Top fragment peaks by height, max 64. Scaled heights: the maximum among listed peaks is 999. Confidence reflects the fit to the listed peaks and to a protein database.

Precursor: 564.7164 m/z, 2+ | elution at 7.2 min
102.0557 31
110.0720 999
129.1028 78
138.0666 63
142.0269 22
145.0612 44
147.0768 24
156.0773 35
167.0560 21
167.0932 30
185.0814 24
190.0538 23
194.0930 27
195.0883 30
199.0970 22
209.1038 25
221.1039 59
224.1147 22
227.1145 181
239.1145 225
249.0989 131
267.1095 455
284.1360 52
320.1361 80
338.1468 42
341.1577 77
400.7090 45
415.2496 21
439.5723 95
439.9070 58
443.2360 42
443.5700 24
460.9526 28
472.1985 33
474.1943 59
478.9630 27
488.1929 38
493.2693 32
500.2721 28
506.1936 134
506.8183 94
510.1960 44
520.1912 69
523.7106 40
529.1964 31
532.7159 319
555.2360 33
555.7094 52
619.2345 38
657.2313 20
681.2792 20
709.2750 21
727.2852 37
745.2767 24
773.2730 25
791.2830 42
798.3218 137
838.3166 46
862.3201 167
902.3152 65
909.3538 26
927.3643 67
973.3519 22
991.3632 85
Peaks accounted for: 227.1145 y2 +HA, 284.1360 y3 +G, 341.1577 y4 +G, 472.1985 y5 +M, 619.2345 y6 +M(ox), 791.2830 y8 +GD, 862.3201 y9 +A, 991.3632 y10 +E, 267.1095 b2 +HE, 338.1468 b3 +A, 510.1960 b5 +GD, 657.2313 b6 +M(ox), 902.3152 b9 +MGG, 520.1912 b10^2+ +H, 209.1038 y2-H2O, 555.2360 y6-CH4SO, 727.2852 y8-CH4SO, 773.2730 y8-H2O, 798.3218 y9-CH4SO, 927.3643 y10-CH4SO, 973.3519 y10-H2O, 249.0989 b2-H2O, 320.1361 b3-H2O, 838.3166 b9-CH4SO, 239.1145 a2, 532.7159 precursor-CH4SO^2+, 555.7094 precursor-H2O^2+, 167.0932 int GH-CO, 195.0883 int GH, 102.0557 Imm-E, 110.0720 Imm-H
Rank 1: HEAGDM(ox)MGGHA, probability 0.95 or HEAGDMM(ox)GGHA, probability 0.05
Localization is not certain.
Precursor mass error: +5.2 ppm | Share of listed intensity explained: 73% | Bonds covered: 9 of 10 | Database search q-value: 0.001 | Organism: Mus musculus | Observed mass: 1127.418 Da

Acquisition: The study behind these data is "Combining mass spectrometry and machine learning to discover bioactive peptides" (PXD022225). organism=Mus musculus. Experimental condition: material: brain; strain: C57BL/KS; genotype: Lepr db/+; health: lean control; time: age 15 weeks. Note that the peptides were measured with no protease digestion. Fragmentation type: HCD.